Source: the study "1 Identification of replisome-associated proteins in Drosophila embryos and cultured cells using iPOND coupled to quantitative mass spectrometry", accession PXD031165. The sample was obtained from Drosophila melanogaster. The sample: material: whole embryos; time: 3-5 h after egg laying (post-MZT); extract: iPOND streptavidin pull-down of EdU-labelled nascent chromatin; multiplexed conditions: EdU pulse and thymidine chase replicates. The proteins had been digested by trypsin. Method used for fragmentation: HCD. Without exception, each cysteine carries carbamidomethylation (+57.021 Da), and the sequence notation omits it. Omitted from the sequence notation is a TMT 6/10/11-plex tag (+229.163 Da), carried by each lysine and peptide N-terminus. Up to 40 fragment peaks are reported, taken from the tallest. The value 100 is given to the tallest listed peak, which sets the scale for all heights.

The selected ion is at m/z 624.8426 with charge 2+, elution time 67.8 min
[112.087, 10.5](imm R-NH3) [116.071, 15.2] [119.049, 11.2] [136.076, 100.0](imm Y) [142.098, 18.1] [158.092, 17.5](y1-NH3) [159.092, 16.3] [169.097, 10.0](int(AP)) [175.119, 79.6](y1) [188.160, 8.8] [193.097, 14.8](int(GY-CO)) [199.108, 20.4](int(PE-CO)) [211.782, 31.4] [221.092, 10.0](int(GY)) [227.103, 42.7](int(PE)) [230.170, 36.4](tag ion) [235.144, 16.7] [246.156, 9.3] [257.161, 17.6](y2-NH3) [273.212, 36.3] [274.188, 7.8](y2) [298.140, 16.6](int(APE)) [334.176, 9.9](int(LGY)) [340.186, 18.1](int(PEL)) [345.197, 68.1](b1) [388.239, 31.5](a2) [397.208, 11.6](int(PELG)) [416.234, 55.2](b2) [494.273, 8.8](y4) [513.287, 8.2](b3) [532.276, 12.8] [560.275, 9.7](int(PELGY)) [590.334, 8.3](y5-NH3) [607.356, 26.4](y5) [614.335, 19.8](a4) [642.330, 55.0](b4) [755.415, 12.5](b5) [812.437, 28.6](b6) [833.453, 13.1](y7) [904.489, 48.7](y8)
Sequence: DAPELGYVR, 99%
Elemental formula: C53[13C]4H90N13[15N]O17; Monoisotopic mass: 1247.6713 Da; Mass error: -0.5 ppm; Intensity explained: 82%; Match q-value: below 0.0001; From protein: Nuclear protein localization protein 4 homolog (Npl4, Q9VBP9); Position in protein: 439-447; Protein's organism: Drosophila melanogaster; Precursor neutral mass: 1247.671 Da